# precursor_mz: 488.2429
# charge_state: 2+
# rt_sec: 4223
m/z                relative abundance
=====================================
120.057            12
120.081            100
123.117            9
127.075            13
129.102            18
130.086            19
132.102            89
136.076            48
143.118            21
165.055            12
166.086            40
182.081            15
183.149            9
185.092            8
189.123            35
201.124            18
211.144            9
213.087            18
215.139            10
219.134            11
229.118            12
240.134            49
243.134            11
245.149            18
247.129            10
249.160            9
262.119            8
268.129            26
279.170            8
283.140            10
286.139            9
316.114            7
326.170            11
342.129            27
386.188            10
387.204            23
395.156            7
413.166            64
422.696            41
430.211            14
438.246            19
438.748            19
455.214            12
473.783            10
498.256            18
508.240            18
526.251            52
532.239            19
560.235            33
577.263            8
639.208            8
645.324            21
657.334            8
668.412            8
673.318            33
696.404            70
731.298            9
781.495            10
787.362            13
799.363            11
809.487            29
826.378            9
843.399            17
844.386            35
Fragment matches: imm(F) 120.081, y1 132.102, a2 183.149, y2 189.123, b2 211.144, y3-NH3 286.139, internal DEA 316.114, b3 326.170, internal PDE 342.129, internal PDEA 413.166, b4 455.214, a5 498.256, b5-H2O 508.240, b5 526.251, internal PDEAF 560.235, a6 645.324, b6 673.318, b7 787.362, b8-H2O 826.378, b8 844.386
Interpretation: IPDEAFNGL, very strong, 99%
Mods: none
Elemental formula: C44H66N10O15
Calculated mass: 974.4709 Da
Share of listed intensity explained: 44%
Bond coverage: 7 of 8
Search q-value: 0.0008
Source protein: Extracellular matrix protein 2 (ECM2, O94769)
Position in protein: 358-366
Organism: Homo sapiens
Stretches of unproven order: I1-P2

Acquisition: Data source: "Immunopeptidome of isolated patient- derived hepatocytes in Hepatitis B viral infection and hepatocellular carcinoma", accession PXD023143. Sample from Homo sapiens. The spectra come from peptides that were not subjected to protease digestion. How were the spectra acquired? On Orbitrap Fusion Lumos, using HCD.